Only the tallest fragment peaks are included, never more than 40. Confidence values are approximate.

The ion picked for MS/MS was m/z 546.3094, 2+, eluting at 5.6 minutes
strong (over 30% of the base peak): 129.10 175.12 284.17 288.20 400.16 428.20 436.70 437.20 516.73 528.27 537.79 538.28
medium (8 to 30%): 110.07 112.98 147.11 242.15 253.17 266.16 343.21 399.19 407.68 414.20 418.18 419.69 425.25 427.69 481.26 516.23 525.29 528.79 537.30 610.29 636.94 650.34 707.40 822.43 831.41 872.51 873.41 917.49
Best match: LRDGHAPGIR [0.98]
Formula: C46H78N18O13; Mass error: +4.3 ppm; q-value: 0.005; From protein: Adenine deaminase (ade, A0A8S0WR00); Position in protein: 214-223; Species: Acididesulfobacillus acetoxydans; Observed mass: 1090.604 Da; Residues the ladder does not order: L1-R2, G4-A6, P7-G8
Fragment annotation: 110.07 -> imm. H, 175.12 -> y1, 253.17 -> b2-NH3, 288.20 -> y2, 425.25 -> y4-NH3, 481.26 -> y9-NH3(2+), 537.30 -> precursor-H2O(2+), 537.79 -> precursor-NH3(2+), 650.34 -> b6, 707.40 -> y7, 822.43 -> y8, 917.49 -> b9

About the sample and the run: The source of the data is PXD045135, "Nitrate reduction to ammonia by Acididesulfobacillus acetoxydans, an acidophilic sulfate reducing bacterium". The sample comes from Acididesulfobacillus acetoxydans. Recorded for this sample: strain: DSM 29876; material: cells; medium: anoxic basal medium with glycerol and yeast extract; time: mid-exponential phase; treatment: nitrate as electron acceptor (20 mM nitrate). The sample was digested using trypsin. Instrument used: Orbitrap Exploris 480. Fragmentation used: HCD.